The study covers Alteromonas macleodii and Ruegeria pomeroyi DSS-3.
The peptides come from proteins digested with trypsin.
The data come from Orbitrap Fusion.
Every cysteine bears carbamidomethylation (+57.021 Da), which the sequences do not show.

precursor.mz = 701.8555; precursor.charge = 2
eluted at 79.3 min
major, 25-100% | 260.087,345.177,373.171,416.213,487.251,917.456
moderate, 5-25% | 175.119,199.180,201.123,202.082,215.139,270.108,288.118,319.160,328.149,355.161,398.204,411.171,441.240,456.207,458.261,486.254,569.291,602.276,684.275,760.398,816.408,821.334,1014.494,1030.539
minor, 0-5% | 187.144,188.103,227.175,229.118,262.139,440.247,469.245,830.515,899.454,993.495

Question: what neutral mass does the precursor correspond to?
1401.696 Da, where the mass equals 2 times (m/z − 1.00728).

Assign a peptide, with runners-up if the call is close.
SGDLITITDAPGDK
Assignment confidence: secure, 99%

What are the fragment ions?
262.139 (y2 +DK), 319.160 (y3 +G), 416.213 (y4 +P), 487.251 (y5 +A), 602.276 (y6 +D), 816.408 (y8 +IT), 917.456 (y9 +T), 1030.539 (y10 +I), 260.087 (b3 +SGD), 373.171 (b4 +L), 486.254 (b5 +I), 398.204 (y4-H2O), 469.245 (y5-H2O), 355.161 (b4-H2O), 569.291 (b6-H2O), 345.177 (a4), 458.261 (a5), 187.144 (int IT-CO), 199.180 (int LI-CO), 201.123 (int DL-CO), 215.139 (int IT), 227.175 (int LI), 229.118 (int DL), 270.108 (int PGD), 288.118 (int TDA)

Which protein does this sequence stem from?
Molybdopterin molybdenumtransferase (moaA, Q5LRH5, Ruegeria pomeroyi), residues 113 to 126.

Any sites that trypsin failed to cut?
None were missed.